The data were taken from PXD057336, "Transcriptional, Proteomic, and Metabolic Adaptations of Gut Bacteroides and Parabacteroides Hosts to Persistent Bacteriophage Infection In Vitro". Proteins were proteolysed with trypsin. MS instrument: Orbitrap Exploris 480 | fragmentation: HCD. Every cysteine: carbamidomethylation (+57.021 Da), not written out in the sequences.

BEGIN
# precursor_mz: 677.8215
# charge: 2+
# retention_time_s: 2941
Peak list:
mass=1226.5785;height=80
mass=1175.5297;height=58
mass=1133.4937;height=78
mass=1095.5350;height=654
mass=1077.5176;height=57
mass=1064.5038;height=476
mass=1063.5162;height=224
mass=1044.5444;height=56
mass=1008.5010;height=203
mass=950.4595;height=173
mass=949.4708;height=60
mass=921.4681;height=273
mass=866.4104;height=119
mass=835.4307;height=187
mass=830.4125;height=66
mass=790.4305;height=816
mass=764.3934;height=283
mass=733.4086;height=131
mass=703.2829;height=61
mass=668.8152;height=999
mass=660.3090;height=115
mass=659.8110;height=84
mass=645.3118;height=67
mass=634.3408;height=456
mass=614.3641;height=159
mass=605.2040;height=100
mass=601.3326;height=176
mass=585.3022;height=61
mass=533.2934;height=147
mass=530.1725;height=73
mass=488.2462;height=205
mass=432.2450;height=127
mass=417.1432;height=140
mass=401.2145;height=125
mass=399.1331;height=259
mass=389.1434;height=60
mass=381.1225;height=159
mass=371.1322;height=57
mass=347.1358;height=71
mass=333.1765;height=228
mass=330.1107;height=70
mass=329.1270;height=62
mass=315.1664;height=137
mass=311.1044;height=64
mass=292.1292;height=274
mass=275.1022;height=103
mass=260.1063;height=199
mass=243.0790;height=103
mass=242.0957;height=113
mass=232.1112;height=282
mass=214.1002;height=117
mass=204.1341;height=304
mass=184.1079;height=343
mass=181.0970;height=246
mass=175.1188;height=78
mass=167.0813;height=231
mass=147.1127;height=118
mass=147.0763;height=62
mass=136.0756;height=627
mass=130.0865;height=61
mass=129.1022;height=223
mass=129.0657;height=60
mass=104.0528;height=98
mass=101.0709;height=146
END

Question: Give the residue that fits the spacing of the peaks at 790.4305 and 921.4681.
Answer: Gap: 131.0376 | Match: methionine (M) | Residue mass: 131.0405

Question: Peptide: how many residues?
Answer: The peptide has 13 residues.

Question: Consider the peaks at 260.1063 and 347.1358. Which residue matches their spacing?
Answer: Measured gap 87.0295 versus residue mass 87.0320: a match to serine (S).

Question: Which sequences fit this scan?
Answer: QMSSMGVTTVEGK
Estimated confidence: confident, 99%
Also possible: none in contention

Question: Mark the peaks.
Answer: precursor-H2O++ = 668.8152, y(8) = 790.4305, y(11) = 1095.5350, y(6) = 634.3408, y(2) = 204.1341, a(2) = 232.1112, y(9) = 921.4681, y(3) = 333.1765, y(1)-H2O = 129.1022, y(10) = 1008.5010, b(2) = 260.1063, y(5) = 533.2934, a(1) = 101.0709, b(4)-NH3 = 417.1432, y(3)-H2O = 315.1664, y(7) = 733.4086, y(4) = 432.2450, y(1) = 147.1127, b(2)-H2O = 242.0957, b(2)-NH3 = 243.0790, b(6)-NH3 = 605.2040, Imm-M = 104.0528, y(12) = 1226.5785, b(11)-H2O = 1133.4937, b(3) = 347.1358, b(3)-NH3 = 330.1107, b(3)-H2O = 329.1270, b(7)-H2O = 703.2829, y(1)-NH3 = 130.0865, y(11)-H2O = 1077.5176